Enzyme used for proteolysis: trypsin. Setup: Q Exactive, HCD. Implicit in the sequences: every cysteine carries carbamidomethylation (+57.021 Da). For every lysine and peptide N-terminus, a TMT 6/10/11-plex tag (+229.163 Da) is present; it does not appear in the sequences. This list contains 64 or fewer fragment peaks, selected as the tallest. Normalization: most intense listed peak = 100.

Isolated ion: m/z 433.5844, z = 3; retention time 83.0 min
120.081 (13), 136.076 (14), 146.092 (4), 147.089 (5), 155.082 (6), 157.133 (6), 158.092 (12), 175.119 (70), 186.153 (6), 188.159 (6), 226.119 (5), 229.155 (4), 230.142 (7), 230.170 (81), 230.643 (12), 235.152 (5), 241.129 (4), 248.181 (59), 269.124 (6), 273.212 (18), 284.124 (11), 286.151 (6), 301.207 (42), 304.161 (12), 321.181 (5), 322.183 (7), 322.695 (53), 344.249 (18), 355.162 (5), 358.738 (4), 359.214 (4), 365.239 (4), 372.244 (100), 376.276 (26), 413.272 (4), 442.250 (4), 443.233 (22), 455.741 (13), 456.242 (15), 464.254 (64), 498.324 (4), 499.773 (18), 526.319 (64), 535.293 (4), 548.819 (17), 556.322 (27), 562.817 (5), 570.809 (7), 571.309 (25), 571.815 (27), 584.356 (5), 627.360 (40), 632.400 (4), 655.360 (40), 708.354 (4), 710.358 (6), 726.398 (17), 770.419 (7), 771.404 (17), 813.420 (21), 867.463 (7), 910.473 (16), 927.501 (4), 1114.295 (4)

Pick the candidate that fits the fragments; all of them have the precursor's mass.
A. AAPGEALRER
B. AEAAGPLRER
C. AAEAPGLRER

Candidate A. A count of matched b and y ions gives 12 for A, 6 for B and 9 for C.

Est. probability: 0.99
Assignments:
175.119 → y1
304.161 → y2
322.695 → y5++
927.501 → y8
464.254 → y8++
499.773 → y9++
301.207 → b1
372.244 → b2
526.319 → b4
655.360 → b5
726.398 → b6
562.817 → b9++
158.092 → y1-NH3
286.151 → y2-H2O
442.250 → y3-H2O
443.233 → y3-NH3
556.322 → y4-NH3
627.360 → y5-NH3
813.420 → y7-NH3
910.473 → y8-NH3
455.741 → y8-NH3++
273.212 → a1
344.249 → a2
498.324 → a4
155.082 → internal PG
226.119 → internal APG
284.124 → internal PGE
355.162 → internal APGE
230.170 → cleaved tag